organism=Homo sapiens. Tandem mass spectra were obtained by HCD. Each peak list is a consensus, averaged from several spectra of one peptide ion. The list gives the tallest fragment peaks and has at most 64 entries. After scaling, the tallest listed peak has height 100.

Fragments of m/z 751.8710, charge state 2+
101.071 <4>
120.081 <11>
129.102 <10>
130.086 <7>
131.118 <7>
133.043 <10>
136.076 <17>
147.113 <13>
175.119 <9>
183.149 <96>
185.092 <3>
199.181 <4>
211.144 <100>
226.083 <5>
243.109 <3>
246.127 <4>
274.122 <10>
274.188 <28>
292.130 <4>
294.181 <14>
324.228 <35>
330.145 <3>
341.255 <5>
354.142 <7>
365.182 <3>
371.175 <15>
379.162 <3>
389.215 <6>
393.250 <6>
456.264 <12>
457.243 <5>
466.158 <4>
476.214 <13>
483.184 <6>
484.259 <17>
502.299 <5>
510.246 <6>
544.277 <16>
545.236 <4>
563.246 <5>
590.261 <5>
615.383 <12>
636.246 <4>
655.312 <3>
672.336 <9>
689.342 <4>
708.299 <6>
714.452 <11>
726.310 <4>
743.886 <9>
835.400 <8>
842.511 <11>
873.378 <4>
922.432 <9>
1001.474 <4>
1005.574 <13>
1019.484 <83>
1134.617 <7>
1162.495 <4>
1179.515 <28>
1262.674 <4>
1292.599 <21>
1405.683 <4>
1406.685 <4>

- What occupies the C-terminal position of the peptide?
  Lysine, K.

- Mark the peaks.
  y1+ +K (147.113); y2+ +F (294.181); y3+ +Y (457.243); y4+ +S (544.277); y5+ +Q (672.336); y6+ +Y (835.400); y7+ +S (922.432); y8+ +P (1019.484); y8++ (510.246); y9+ +C[+57.0215] (1179.515); y9++ (590.261); y10+ +L (1292.599); y11+ +L (1405.683); b2+ +PL (211.144); b3+ +L (324.228); b4+ +C[+57.0215] (484.259); y1-H2O+ (129.102); y1-NH3+ (130.086); y5-NH3+ (655.312); y8-H2O+ (1001.474); y9-NH3+ (1162.495); a2+ (183.149); a4+ (456.264); internal-PS (185.092); internal-LC[+57.0215]-CO (246.127); internal-LC[+57.0215] (274.122); internal-YQ (292.130); internal-LC[+57.0215]P (371.175); internal-SYQ (379.162); internal-PSYQ (476.214); internal-PSYQS (563.246); internal-PSYQSY (726.310); imm(Q) (101.071); imm(F) (120.081); imm(C(cam)) (133.043); imm(Y) (136.076); y11+ M+1 (1406.685)

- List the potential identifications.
  #1 PLLC[+57.0215]PSYQSYFK - 99%

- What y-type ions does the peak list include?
  y1, y2, y3, y4, y5, y6, y7, y8, y9, y10 and y11.

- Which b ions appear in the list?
  b2, b3 and b4.